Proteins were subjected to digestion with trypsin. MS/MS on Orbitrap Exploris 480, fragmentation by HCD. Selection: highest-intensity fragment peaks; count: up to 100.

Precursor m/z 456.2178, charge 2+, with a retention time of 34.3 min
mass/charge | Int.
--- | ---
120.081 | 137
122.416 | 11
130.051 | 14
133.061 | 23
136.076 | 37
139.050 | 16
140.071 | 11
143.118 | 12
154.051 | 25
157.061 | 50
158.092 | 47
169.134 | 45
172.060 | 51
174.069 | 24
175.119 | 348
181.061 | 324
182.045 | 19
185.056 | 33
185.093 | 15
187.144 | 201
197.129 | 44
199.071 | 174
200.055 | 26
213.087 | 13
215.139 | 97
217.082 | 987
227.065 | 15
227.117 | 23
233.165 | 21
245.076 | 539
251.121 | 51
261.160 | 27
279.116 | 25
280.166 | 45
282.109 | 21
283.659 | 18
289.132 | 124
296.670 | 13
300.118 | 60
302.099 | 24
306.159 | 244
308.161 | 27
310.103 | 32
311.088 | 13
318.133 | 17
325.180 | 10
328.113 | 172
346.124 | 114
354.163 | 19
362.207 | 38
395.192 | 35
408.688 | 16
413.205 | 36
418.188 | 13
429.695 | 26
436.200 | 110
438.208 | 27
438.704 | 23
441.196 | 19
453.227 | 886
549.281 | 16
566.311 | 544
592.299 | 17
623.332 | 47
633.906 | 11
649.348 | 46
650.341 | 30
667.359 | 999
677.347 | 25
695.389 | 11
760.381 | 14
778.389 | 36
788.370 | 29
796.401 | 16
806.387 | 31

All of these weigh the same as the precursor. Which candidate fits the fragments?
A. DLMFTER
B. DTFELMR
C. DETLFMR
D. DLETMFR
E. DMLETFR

It's C: DETLFMR.

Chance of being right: 99%
Assigned peaks: 120.081 F immonium; 158.092 y1-NH3+; 175.119 y1+; 187.144 internal-TL-CO; 197.129 internal-TL-H2O; 215.139 internal-TL; 217.082 a2+; 227.065 b2-H2O+; 233.165 internal-LF-CO; 245.076 b2+; 251.121 internal-FM-CO; 261.160 internal-LF; 279.116 internal-FM; 283.659 y4++; 289.132 y2-NH3+; 306.159 y2+; 318.133 a3+; 325.180 y5-H2O++; 328.113 b3-H2O+; 346.124 b3+; 362.207 internal-TLF; 436.200 y3-NH3+; 441.196 b4-H2O+; 453.227 y3+; 549.281 y4-NH3+; 566.311 y4+; 649.348 y5-H2O+; 667.359 y5+; 778.389 y6-H2O+; 796.401 y6+